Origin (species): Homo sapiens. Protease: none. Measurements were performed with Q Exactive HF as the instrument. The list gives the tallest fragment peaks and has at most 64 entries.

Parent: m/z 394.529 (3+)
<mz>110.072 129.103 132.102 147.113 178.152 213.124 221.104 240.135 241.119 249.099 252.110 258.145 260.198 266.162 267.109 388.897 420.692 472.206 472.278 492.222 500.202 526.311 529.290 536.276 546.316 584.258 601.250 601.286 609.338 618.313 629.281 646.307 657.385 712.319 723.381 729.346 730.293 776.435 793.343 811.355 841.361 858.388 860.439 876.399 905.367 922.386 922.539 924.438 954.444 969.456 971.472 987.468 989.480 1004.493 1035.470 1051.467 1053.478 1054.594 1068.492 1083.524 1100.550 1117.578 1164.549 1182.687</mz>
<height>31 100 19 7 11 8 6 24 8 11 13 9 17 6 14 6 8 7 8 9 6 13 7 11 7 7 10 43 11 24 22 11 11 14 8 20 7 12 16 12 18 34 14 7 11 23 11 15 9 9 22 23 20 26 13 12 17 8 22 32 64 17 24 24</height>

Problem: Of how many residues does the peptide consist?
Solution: 9 residues long.

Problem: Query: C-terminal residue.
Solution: That is leucine or isoleucine (L/I).

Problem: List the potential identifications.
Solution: KEHNHM(ox)EKL
How sure: 99%

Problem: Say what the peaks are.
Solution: 132.102 (y1), 260.198 (y2), 536.276 (y4), 924.438 (y7), 1053.478 (y8), 258.145 (b2), 646.307 (b5), 793.343 (b6), 922.386 (b7), 472.278 (y4-CH4SO), 609.338 (y5-CH4SO), 723.381 (y6-CH4SO), 860.439 (y7-CH4SO), 989.480 (y8-CH4SO), 1035.470 (y8-H2O), 240.135 (b2-H2O), 241.119 (b2-NH3), 492.222 (b4-NH3), 629.281 (b5-NH3), 729.346 (b6-CH4SO), 858.388 (b7-CH4SO), 905.367 (b7-NH3), 618.313 (a5), 110.072 (immonium H)

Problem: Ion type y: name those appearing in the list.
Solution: y1, y2, y4, y7 and y8.

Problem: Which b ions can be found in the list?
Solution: b2, b5, b6 and b7.

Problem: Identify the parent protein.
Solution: Acetoacetyl-CoA synthetase (AACS, Q86V21), residues 215 to 223.

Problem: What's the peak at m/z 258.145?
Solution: Ion b2 is the peak at m/z 258.145: the first 2 residues (KE), charge 1+.